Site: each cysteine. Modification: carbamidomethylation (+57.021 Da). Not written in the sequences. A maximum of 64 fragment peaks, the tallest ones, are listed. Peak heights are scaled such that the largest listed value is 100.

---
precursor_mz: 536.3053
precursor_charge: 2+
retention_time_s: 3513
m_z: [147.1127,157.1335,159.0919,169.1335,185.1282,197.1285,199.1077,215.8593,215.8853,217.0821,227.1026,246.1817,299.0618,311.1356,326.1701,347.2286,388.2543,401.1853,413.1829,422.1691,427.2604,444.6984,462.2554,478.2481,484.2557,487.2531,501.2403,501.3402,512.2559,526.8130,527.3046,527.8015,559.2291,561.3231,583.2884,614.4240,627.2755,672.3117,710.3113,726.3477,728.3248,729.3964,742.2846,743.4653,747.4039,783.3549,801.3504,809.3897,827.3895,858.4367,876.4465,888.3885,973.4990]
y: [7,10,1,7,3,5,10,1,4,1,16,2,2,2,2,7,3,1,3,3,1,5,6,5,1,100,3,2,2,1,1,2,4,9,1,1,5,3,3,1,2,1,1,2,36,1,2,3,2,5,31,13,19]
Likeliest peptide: EAQELIGALK 0.90
Modified residues: none; Molecular formula: C47H82N12O16; Precursor error: -1.1 ppm; Intensity explained: 5%; Bond coverage: 5 of 9; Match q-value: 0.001; From protein: Cytospin-A (SPECC1L, A0A3Q1MCL9); Observed mass: 1070.596 Da; Residues the ladder does not order: E1-Q3, G7-L9
What each peak is:
| m/z | ion |
|---|---|
| 147.11 | y1 |
| 311.14 | b3-H2O |
| 388.25 | y4 |
| 427.26 | y8-H2O(2+) |
| 501.34 | y5 |
| 527.30 | parent-H2O(2+) |
| 614.42 | y6 |
| 743.47 | y7 |
Likely interfering peptide: VPEWVDTVK (2+), giving b2 197.13, y2 246.18, b3 326.17, y3 347.23, y4 462.26, y5 561.32, b6 726.35, y6 747.40, b7 827.39, y7 876.45, y8 973.50

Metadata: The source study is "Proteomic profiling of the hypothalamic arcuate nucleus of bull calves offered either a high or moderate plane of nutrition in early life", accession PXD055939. The biological material was derived from Bos taurus. Tissue homogenised with beads, protein extracted and digested with the PreOmics iST kit; peptides in 3% acetonitrile/0.1% formic acid analysed by label-free nanoLC-MS/MS on an M-Class UPLC coupled to a Q Exactive HF-X; MaxQuant/Andromeda search. The sample: material: hypothalamic arcuate nucleus. The protease here was trypsin. These are HCD spectra.